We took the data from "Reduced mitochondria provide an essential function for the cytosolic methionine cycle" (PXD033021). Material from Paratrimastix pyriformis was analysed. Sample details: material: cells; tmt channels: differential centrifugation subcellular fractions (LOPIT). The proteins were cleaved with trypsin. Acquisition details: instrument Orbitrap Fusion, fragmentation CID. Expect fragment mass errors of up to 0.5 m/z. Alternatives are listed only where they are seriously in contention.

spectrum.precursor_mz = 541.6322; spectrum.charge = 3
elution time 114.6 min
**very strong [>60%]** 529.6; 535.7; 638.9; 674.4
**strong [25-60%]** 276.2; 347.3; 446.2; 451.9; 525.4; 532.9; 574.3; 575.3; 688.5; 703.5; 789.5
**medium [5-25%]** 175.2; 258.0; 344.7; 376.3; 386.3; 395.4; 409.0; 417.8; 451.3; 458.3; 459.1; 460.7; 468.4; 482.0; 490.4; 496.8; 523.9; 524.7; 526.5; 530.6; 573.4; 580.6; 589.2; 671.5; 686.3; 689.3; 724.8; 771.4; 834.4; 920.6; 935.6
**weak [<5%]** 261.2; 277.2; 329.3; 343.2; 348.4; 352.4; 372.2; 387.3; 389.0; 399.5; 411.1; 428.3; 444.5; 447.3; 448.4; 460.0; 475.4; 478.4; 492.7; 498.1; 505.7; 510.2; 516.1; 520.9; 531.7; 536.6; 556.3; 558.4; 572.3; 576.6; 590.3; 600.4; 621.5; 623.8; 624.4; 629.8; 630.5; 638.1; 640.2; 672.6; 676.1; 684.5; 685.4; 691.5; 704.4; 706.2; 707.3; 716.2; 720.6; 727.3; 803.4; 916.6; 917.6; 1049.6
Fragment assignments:
| m/z | ion |
|---|---|
| 638.9 | b9^2 |
| 674.4 | b10^2 |
| 535.7 | precursor-18^3 |
| 347.3 | y3 |
| 276.2 | y2 |
| 688.5 | b4 |
| 451.9 | b6-18^2 |
| 574.3 | y5 |
| 446.2 | y4 |
| 789.5 | b5 |
| 703.5 | y6 |
| 417.8 | y7^2 |
| 468.4 | y8^2 |
| 724.8 | b11^2 |
| 395.4 | b5^2 |
| 589.2 | b8^2 |
| 920.6 | b6 |
| 460.7 | b6^2 |
| 689.3 | b4 13C |
| 834.4 | y7 |
| 771.4 | b5-18 |
| 524.7 | y9^2 |
| 935.6 | y8 |
| 175.2 | y1 |
| 447.3 | y4 13C |
| 428.3 | y4-18 |
| 556.3 | y5-18 |
| 704.4 | y6 13C |
| 1049.6 | b7 |
First choice: (tmt)-TMILTMEQVATR, very strong
Modified residues: a TMT 6/10/11-plex tag on the N-terminus
Mass error: +0.8 ppm
Matched intensity: 59%
Taxon: Paratrimastix pyriformis
Order not shown by the fragments: T1-I3